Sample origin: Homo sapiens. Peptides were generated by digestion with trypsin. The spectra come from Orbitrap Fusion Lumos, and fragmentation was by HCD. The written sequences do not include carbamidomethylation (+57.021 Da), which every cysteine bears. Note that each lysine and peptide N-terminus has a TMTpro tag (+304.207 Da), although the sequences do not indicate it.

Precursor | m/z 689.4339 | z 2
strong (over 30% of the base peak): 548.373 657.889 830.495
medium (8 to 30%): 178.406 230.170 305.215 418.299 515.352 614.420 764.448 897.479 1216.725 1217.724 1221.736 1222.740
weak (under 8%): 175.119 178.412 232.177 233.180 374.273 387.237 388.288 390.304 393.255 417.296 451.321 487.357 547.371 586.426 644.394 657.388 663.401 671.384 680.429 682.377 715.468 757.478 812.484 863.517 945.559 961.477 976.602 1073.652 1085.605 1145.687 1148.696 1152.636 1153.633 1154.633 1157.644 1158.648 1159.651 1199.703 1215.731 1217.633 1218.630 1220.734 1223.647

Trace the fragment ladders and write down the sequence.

From precursor m/z 689.4339 and charge 2+, the neutral mass comes to 1376.853 Da.

y series, read from the C-terminus, beginning at water plus a proton (19.018):
y1 451.321: +432.303 = K(+304.21)
y2 548.373: +97.052 = P
y3 663.401: +115.028 = D
y4 764.448: +101.047 = T
y5 863.517: +99.069 = V
y6 976.602: +113.085 = L/I
The whole peptide (MH+) lies 401.26 above the last y ion, matching P with the terminal +304.21

We read the b series from the N-terminus, starting from a proton (1.007):
b2 515.352: +514.345 = a gap consistent with L/I + P, after taking off the terminal +304.21
b3 614.420: +99.068 = V
b4 715.468: +101.048 = T
b5 830.495: +115.027 = D
From the end of the b ladder to the whole peptide (MH+, less water): 529.35 = a gap consistent with K(+304.21) + P

PLVTDPK is the matched peptide, and its calculated mass is 1376.852 Da. The ladders do not distinguish L from I.

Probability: 0.99
Peak labels: {"548.373": "y2", "830.495": "b5", "614.420": "b3", "515.352": "b2", "764.448": "y4", "305.215": "tag ion", "715.468": "b4", "487.357": "a2", "663.401": "y3", "863.517": "y5", "451.321": "y1", "586.426": "a3", "812.484": "b5-H2O", "680.429": "parent-H2O(2+)", "976.602": "y6", "374.273": "a1"}